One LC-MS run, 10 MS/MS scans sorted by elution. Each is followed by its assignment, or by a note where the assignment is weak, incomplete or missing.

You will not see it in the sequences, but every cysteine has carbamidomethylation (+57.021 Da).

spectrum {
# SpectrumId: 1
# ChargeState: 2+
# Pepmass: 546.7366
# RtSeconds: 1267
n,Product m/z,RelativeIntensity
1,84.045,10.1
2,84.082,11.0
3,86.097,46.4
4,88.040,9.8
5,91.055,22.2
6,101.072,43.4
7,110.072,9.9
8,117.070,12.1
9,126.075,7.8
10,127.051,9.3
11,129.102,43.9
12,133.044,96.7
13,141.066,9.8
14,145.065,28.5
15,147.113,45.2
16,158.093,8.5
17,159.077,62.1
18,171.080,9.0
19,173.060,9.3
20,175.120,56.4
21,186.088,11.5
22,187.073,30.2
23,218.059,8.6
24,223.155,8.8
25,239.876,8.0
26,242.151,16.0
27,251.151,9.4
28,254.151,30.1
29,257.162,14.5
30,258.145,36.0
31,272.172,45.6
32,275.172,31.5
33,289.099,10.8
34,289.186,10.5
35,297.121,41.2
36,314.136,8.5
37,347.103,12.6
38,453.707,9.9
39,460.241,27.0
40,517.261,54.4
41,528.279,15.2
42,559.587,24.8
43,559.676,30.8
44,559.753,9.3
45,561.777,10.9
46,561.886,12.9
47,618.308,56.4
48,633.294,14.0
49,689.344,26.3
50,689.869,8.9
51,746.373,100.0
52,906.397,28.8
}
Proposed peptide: DACGATGPTDK (99%)
Mods: only the fixed ones | Precursor neutral mass: 1091.459 Da | Stretches of unproven order: D1-A2, P8-D10
Fragment ions: 147.113 y1, 460.241 y4, 517.261 y5, 618.308 y6, 689.344 y7, 746.373 y8, 906.397 y9, 453.707 y9^2, 187.073 b2, 347.103 b3, 129.102 y1-H2O, 88.040 a1, 159.077 a2, 289.099 ACG internal, 314.136 PTD internal, 84.082 imm(K-NH3), 133.044 imm(C(cam))

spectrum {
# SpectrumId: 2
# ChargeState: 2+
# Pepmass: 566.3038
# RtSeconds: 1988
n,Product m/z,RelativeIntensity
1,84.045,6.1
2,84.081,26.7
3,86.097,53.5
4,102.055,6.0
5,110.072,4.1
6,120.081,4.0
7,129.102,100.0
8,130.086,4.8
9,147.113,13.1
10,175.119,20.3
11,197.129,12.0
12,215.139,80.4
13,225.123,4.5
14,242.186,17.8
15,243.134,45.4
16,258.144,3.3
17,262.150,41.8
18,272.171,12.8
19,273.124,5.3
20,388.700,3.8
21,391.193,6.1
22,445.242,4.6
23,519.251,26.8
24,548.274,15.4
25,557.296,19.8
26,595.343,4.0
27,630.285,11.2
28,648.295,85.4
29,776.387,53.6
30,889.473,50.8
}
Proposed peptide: EILKEQESR (99%)
Mods: none | Precursor neutral mass: 1130.593 Da | Stretches of unproven order: E1-I2
Fragment ions: 175.119 y1, 262.150 y2, 391.193 y3, 519.251 y4, 648.295 y5, 776.387 y6, 388.700 y6^2, 889.473 y7, 445.242 y7^2, 243.134 b2, 630.285 y5-H2O, 225.123 b2-H2O, 595.343 b5-H2O, 102.055 a1, 215.139 a2, 557.296 p-H2O^2, 242.186 LK internal, 258.144 KE internal, 84.045 imm(E-H2O), 84.081 imm(K-NH3), 86.097 imm(L/I)

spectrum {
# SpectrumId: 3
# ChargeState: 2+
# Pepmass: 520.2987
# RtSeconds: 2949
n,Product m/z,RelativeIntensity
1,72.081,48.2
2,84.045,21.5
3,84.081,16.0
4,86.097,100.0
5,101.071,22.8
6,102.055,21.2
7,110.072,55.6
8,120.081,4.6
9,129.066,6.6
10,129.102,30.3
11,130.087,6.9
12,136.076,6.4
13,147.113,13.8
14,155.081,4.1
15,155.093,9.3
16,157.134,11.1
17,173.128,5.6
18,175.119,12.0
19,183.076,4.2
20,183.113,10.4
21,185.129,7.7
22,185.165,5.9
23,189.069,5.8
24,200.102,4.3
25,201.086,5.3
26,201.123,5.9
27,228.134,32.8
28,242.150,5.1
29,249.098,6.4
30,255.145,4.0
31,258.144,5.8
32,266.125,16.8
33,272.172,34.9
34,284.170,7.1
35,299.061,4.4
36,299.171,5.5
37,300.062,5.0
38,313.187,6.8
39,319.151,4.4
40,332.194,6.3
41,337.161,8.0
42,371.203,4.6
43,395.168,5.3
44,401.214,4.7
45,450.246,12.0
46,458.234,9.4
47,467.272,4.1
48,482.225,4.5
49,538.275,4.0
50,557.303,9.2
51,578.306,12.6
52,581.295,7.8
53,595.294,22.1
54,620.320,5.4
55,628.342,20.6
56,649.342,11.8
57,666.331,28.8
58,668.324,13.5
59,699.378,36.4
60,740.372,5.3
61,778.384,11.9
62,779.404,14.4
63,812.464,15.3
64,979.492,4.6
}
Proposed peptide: GAVLAAVSSHK (99%)
Mods: none | Precursor neutral mass: 1038.583 Da | Stretches of unproven order: G1-A2
Fragment ions: 147.113 y1, 284.170 y2, 371.203 y3, 458.234 y4, 557.303 y5, 628.342 y6, 699.378 y7, 812.464 y8, 129.066 b2, 228.134 b3, 129.102 y1-H2O, 130.087 y1-NH3, 101.071 a2, 157.134 LA-CO internal, 185.129 LA internal, 242.150 AAV internal, 258.144 AVS internal, 72.081 imm(V), 84.081 imm(K-NH3), 86.097 imm(L/I), 110.072 imm(H)

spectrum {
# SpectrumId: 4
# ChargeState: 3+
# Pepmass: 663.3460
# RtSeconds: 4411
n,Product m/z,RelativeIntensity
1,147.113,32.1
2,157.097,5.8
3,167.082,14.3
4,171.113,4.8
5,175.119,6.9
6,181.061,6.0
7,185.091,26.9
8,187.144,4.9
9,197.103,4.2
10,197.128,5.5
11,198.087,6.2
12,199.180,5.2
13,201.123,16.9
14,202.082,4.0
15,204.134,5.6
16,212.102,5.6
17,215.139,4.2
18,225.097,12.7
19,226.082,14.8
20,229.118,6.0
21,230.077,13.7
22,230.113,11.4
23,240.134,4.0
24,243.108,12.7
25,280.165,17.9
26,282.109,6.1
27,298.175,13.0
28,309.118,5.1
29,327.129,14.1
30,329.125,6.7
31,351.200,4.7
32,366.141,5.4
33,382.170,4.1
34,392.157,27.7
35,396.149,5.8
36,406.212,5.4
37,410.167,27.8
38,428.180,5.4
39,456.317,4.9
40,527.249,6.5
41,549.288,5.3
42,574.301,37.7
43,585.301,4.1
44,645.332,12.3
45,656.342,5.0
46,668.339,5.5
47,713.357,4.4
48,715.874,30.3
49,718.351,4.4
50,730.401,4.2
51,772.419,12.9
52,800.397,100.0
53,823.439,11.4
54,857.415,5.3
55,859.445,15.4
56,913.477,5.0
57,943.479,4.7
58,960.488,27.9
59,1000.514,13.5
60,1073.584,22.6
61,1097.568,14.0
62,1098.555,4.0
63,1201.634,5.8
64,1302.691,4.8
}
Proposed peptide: QNTTLGATQLTERPACVK (99%)
Mods: only the fixed ones | Precursor neutral mass: 1987.016 Da | Stretches of unproven order: Q1-N2, G6-A7, P14-A15, C16-V17
Fragment ions: 147.113 y1, 406.212 y3, 574.301 y5, 730.401 y6, 859.445 y7, 960.488 y8, 1073.584 y9, 1201.634 y10, 1302.691 y11, 715.874 y13^2, 772.419 y14^2, 243.108 b2, 225.097 b2-H2O, 226.082 b2-NH3, 327.129 b3-NH3, 428.180 b4-NH3, 668.339 b7-H2O, 212.102 GAT-H2O internal, 230.113 GAT internal, 329.125 PAC internal

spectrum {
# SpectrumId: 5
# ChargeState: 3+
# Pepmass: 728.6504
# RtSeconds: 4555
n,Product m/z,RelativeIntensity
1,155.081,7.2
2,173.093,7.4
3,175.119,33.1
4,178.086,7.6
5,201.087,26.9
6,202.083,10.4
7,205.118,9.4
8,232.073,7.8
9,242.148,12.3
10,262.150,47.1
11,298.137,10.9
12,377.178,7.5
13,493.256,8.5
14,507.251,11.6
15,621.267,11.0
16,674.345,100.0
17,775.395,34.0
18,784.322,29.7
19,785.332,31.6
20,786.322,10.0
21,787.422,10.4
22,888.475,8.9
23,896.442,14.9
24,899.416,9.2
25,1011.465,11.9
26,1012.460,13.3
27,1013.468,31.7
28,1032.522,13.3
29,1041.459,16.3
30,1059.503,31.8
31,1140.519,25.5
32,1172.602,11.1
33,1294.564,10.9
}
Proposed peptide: NSEGSEASCTEGSLTPSLDSR (90%)
Mods: only the fixed ones | Precursor neutral mass: 2182.929 Da | Stretches of unproven order: N1-S2, E3-E11, G12-S13, P16-L18
Fragment ions: 175.119 y1, 262.150 y2, 377.178 y3, 674.345 y6, 775.395 y7, 888.475 y8, 1032.522 y10, 202.083 b2, 173.093 EA-CO internal, 201.087 EA internal

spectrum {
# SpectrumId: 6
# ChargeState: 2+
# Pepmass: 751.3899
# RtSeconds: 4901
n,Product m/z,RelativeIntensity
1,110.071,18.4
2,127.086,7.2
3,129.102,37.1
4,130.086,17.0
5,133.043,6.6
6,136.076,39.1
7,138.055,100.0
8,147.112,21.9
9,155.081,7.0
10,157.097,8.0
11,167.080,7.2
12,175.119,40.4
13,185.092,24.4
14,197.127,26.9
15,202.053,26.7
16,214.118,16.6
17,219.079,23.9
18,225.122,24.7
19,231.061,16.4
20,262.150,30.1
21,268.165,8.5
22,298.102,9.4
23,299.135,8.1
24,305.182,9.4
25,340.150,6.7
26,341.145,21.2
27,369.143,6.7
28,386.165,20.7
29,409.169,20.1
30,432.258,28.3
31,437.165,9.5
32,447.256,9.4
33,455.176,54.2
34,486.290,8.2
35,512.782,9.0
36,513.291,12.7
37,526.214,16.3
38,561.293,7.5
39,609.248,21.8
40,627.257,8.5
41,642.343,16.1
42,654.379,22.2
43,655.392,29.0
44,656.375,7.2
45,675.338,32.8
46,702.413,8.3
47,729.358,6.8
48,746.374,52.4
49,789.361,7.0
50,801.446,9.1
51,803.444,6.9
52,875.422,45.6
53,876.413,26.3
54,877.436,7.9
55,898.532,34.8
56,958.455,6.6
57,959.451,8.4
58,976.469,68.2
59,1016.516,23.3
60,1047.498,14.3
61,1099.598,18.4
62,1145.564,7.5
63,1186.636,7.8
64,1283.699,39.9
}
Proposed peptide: AM[Oxidation]PSNSPVAALAATGK (99%)
Mods: oxidation on M2 | Precursor neutral mass: 1500.765 Da | Stretches of unproven order: A1-M2, N5-S6, P7-V8, A9-L11, T14-G15
Fragment ions: 147.112 y1, 305.182 y3, 447.256 y5, 702.413 y8, 898.532 y10, 1099.598 y12, 1186.636 y13, 1283.699 y14, 642.343 y14^2, 219.079 b2, 129.102 y1-H2O, 130.086 y1-NH3, 155.081 b2-CH4SO

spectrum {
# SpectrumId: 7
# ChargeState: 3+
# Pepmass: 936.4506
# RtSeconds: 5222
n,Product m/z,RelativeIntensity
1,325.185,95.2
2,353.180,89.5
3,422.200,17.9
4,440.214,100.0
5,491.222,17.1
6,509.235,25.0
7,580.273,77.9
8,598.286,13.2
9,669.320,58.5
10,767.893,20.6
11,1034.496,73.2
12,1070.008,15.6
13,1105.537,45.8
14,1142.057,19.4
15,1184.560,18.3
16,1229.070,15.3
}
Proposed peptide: [Gln->pyro-Glu]-QAGLSSAAAPFSSDSPRPTHPSPQSSTR (60%)
Precursor neutral mass: 2806.330 Da
Fragment ions: 767.893 y14^2, 1034.496 y19^2, 1070.008 y20^2, 1105.537 y21^2, 1184.560 y23^2, 353.180 b4, 440.214 b5, 598.286 b7, 669.320 b8, 422.200 b5-H2O, 509.235 b6-H2O, 580.273 b7-H2O, 325.185 a4

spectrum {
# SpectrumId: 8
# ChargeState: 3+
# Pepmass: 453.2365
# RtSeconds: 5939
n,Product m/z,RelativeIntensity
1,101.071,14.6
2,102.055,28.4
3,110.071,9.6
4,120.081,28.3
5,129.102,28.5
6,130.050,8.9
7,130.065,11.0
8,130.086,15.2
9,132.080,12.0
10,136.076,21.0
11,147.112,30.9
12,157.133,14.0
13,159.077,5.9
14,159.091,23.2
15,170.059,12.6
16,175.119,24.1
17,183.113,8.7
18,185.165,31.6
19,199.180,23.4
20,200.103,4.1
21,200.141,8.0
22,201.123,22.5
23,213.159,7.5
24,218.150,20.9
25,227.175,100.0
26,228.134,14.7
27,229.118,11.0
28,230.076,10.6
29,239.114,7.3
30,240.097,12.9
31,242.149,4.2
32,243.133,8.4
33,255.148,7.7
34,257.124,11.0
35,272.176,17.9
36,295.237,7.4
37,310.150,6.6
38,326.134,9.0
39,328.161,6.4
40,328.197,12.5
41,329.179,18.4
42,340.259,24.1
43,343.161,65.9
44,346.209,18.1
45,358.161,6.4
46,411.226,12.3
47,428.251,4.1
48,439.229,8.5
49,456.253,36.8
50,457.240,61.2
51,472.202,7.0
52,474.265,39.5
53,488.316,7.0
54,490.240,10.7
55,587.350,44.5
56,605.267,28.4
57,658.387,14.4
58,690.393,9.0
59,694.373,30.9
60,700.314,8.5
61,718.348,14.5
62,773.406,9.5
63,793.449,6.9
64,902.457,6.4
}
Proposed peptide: LNDLEDALQQAK (99%)
Mods: none | Precursor neutral mass: 1356.688 Da | Stretches of unproven order: L1-N2, E5-D6
Fragment ions: 147.112 y1, 218.150 y2, 346.209 y3, 474.265 y4, 587.350 y5, 658.387 y6, 902.457 y8, 228.134 b2, 343.161 b3, 700.314 b6, 129.102 y1-H2O, 130.086 y1-NH3, 201.123 y2-NH3, 328.197 y3-H2O, 329.179 y3-NH3, 456.253 y4-H2O, 457.240 y4-NH3, 326.134 b3-NH3, 200.141 a2, 328.161 QQA internal, 358.161 DLE internal, 472.202 NDLE internal, 101.071 imm(Q), 102.055 imm(E)

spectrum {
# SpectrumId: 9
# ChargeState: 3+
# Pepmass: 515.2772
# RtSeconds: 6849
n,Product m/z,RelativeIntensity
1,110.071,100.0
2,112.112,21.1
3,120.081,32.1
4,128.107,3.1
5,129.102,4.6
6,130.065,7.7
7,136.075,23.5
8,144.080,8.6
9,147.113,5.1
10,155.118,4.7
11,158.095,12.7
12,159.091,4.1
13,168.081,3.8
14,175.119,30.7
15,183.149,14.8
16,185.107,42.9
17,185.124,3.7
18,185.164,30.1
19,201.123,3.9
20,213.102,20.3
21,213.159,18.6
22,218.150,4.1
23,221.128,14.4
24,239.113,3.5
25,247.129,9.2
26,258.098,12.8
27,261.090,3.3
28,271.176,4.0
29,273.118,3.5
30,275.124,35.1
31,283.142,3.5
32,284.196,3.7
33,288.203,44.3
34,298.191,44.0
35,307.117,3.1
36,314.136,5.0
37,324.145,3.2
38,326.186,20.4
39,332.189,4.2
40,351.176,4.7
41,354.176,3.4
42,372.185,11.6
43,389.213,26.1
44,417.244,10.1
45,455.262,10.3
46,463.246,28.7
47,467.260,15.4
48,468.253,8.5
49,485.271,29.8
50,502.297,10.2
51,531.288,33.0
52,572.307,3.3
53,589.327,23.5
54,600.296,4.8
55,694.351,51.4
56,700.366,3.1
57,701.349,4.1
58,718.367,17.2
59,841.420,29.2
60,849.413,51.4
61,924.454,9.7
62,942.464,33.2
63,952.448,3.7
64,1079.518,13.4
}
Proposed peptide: VLASNPIMESIGNAK (99%)
Mods: none | Precursor neutral mass: 1542.810 Da | Stretches of unproven order: V1-L2, S4-N5, P6-I7
Fragment ions: 147.113 y1, 218.150 y2, 332.189 y3, 389.213 y4, 502.297 y5, 589.327 y6, 718.367 y7, 849.413 y8, 213.159 b2, 284.196 b3, 485.271 b5, 129.102 y1-H2O, 201.123 y2-NH3, 372.185 y4-NH3, 572.307 y6-NH3, 700.366 y7-H2O, 701.349 y7-NH3, 351.176 y7-NH3^2, 467.260 b5-H2O, 185.164 a2, 273.118 ASN internal

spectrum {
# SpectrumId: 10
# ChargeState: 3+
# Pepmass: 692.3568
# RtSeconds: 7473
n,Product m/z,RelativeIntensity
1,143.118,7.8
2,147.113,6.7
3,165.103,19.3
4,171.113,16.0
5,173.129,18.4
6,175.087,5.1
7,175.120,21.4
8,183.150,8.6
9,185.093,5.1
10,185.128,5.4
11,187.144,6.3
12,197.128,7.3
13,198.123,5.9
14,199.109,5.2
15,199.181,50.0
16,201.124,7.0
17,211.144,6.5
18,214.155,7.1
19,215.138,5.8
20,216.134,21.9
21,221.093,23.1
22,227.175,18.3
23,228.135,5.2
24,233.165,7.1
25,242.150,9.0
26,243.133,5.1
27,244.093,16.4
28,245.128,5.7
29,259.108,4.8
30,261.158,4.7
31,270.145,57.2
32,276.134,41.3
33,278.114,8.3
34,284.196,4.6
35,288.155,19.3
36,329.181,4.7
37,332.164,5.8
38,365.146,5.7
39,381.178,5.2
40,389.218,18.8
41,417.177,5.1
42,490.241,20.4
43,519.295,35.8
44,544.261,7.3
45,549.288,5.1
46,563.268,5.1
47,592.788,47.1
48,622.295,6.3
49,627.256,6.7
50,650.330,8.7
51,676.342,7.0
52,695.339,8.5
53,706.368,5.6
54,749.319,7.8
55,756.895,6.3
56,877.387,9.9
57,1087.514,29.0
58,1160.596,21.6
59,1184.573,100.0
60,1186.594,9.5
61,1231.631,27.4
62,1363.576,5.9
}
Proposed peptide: SSIFQISKPPLQSGDWER (90%)
Mods: none | Precursor neutral mass: 2074.049 Da | Stretches of unproven order: S1-I3, F4-Q5, I6-K8, P10-L11, S13-D15, W16-E17
Fragment ions: 175.120 y1, 490.241 y3, 749.319 y6, 877.387 y7, 1087.514 y9, 544.261 y9^2, 1184.573 y10, 592.788 y10^2, 756.895 y13^2, 288.155 b3, 270.145 b3-H2O, 329.181 QIS internal, 389.218 IFQ internal

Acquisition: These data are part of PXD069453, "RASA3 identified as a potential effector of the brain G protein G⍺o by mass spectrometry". The sample was prepared from Mus musculus. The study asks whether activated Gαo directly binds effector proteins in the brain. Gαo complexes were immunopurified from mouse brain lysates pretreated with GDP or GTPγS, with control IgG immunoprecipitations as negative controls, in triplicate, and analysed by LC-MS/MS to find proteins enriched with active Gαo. Recorded for this sample: material: whole brain lysate immunoprecipitate; treatment: anti-Gαo IP, GTPγS; dose: 100 µM nucleotide; extract: gel plug in-gel tryptic digest. Protease for the digest: trypsin. Instrument for these spectra: Q Exactive Plus.